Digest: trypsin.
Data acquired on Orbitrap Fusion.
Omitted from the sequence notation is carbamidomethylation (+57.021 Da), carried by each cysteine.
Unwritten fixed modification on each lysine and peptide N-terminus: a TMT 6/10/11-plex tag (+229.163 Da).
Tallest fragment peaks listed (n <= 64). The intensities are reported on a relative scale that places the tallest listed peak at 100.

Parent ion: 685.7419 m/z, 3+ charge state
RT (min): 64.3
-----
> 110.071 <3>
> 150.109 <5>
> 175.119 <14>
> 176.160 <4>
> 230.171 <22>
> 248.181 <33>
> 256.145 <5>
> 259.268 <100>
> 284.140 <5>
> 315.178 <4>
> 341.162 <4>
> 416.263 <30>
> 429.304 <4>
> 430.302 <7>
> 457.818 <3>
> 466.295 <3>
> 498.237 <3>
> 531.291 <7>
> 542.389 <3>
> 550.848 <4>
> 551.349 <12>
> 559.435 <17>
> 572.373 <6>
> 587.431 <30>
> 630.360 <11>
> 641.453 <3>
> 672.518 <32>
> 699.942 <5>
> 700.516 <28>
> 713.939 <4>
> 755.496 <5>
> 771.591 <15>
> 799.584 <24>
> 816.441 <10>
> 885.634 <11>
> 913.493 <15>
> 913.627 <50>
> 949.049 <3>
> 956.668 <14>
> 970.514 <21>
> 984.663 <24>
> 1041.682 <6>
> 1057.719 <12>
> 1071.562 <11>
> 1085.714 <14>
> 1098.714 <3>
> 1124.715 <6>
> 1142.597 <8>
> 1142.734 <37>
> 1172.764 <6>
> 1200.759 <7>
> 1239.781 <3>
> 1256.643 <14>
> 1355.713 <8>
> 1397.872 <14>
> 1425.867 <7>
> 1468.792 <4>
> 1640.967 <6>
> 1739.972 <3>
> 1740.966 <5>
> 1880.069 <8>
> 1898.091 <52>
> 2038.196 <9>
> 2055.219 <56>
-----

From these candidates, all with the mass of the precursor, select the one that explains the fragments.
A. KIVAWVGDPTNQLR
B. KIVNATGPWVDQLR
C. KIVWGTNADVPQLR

Selected: B, KIVNATGPWVDQLR. How many b and y ions does each candidate match? 8 for A, 21 for B and 9 for C.

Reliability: very high, 99%
Assigned peaks:
y(1) 175.12
y(3) 416.26
y(4) 531.29
y(5) 630.36
y(6) 816.44
y(7) 913.49
y(8) 970.51
y(9) 1071.56
y(10) 1142.60
y(11) 1256.64
y(12) 1355.71
y(13) 1468.79
b(1) 587.43
b(2) 700.52
b(3) 799.58
b(4) 913.63
b(5) 984.66
b(6) 1085.71
b(7) 1142.73
b(8) 1239.78
b(9) 1425.87
b(7)-H2O 1124.72
a(1) 559.44
a(2) 672.52
a(3) 771.59
a(4) 885.63
a(5) 956.67
a(6) 1057.72
a(9) 1397.87
parent 2055.22
PW-CO internal 256.15
PW internal 284.14
GPW internal 341.16
PWVD internal 498.24
whole tag 230.17